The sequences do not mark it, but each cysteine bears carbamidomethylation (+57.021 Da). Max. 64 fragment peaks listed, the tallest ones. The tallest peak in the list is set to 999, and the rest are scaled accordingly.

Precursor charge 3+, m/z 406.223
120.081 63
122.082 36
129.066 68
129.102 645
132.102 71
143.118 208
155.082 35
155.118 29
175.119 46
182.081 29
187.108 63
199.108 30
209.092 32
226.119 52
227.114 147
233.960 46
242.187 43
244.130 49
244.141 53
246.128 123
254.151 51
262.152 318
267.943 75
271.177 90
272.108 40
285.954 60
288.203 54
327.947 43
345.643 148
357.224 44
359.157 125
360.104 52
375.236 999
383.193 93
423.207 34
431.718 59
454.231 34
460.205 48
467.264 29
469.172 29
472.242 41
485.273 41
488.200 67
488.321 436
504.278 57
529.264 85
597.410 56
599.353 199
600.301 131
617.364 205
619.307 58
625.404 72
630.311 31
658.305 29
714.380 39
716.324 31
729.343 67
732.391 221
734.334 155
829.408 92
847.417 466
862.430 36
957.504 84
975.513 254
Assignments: y(1) +L (132.102); y(2) +R (288.203); y(3) +S (375.236); y(4) +L (488.321); y(5) +E (617.364); y(6) +D (732.391); y(7) +D (847.417); y(8) +K (975.513); b(2) +AG (129.066); b(5) +IKD (485.273); b(6) +D (600.301); b(7) +E (729.343); y(2)-17 (271.177); y(3)-18 (357.224); y(5)-18 (599.353); y(6)-18 (714.380); y(7)-18 (829.408); y(8)-18 (957.504); b(5)-18 (467.264); int IK (242.187); int KD (244.130); int SR (244.141); int KDD (359.157); int DDE (360.104); int IKDD (472.242); int KDDE (488.200)
Candidate: AGIKDDELSRL
How sure: 0.99
Formula: C51H89N15O19; Intensity explained: 56%; Backbone bonds with an ion: 9 of 10; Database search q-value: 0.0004; Neutral mass: 1215.647 Da; Residues the ladder does not order: A1-G2

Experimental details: The sample derives from Caenorhabditis elegans. The study asks whether the disordered C-terminal domain of the synaptonemal complex protein SYP-4 carries phosphorylation sites that regulate meiotic crossovers in C. elegans. HA-tagged SYP-4 was immunoprecipitated from meiotic nuclei of synchronised young adults (three biological replicates; two trypsin-digested, one chymotrypsin-digested) and analysed for phosphosites. There are no treatment or genotype comparisons. The sample: strain: syp-4::ha(ie29); gfp::cosa-1(meIs8); genotype: HA-tagged SYP-4, GFP-tagged COSA-1; material: meiotic nuclei from germline; time: young adult (48 hours after L1); medium: peptone-enriched nematode growth medium with E. coli OP50; treatment: bait: anti-HA antibody (SYP-4::HA); extract: anti-HA immunoprecipitation, in-gel digestion. The peptides result from digestion with chymotrypsin.